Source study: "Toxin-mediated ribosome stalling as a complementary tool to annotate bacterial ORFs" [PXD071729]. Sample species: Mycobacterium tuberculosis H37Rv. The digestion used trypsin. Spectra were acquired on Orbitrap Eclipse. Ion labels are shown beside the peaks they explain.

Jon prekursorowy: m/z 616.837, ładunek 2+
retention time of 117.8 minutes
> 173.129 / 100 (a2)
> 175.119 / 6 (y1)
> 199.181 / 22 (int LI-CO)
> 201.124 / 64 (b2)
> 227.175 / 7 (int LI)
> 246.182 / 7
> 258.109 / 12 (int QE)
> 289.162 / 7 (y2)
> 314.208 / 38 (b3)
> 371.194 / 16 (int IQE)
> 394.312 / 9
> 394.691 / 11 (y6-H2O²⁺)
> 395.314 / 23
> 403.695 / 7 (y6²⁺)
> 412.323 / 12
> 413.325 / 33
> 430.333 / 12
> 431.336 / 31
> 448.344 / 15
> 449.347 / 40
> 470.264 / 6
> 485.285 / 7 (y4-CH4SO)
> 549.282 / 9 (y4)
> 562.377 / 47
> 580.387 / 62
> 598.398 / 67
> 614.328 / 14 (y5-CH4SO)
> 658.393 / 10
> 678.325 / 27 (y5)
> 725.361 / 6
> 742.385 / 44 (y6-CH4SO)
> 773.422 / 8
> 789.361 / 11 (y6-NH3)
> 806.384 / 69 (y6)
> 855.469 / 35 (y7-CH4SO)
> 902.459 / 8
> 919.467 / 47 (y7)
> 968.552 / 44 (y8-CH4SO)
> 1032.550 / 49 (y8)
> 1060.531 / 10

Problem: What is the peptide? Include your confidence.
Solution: TVLIQEM[Oxidation]INR (prob. 0.99)
Probable second peptide in the scan: ATGTEDGPPFIK/2 at m/z 616.81, with y6 658.393, y7 773.422, y8 902.459, y10 1060.531